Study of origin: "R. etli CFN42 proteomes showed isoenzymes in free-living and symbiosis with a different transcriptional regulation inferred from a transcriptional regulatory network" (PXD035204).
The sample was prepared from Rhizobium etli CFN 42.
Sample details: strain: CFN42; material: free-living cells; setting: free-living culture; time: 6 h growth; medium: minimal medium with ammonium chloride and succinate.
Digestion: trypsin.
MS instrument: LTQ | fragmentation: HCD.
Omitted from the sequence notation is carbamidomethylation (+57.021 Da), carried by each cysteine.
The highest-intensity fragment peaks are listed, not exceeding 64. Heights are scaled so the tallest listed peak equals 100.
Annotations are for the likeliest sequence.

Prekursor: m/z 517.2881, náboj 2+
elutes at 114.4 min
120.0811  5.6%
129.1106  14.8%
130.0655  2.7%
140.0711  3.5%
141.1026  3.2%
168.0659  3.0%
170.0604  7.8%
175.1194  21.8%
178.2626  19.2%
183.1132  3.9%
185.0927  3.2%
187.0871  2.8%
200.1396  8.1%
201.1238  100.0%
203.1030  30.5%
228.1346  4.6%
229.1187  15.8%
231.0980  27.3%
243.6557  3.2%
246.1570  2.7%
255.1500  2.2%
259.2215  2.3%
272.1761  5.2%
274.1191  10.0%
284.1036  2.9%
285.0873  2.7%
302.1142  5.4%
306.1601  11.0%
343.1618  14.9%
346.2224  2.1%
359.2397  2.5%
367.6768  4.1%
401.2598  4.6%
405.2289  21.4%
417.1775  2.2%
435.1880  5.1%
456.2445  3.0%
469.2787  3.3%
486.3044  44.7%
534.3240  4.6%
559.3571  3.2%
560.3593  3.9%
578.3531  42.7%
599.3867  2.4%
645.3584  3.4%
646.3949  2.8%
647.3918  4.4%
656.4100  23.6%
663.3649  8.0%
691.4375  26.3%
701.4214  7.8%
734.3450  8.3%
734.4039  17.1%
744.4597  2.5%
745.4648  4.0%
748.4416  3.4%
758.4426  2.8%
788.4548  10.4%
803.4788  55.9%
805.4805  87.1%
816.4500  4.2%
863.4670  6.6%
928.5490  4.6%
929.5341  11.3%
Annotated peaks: y1 (175.1194), y4 (486.3044), y4²⁺ (243.6557), y5 (599.3867), y6 (656.4100), y7 (803.4788), b2 (231.0980), b4 (435.1880), y4-NH3 (469.2787), b4-H2O (417.1775), a2 (203.1030), immonium F (120.0811)
ID: TEFGIPLTR
Confidence: very strong
Formula: C47H76N12O14
Theoretical neutral mass: 1032.5604 Da
Bonds covered: 5 of 8
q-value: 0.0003
Source protein: Hypothetical conserved membrane protein (RHE_CH01321, Q2KAL0)
Species: Rhizobium etli
Neutral mass: 1032.562 Da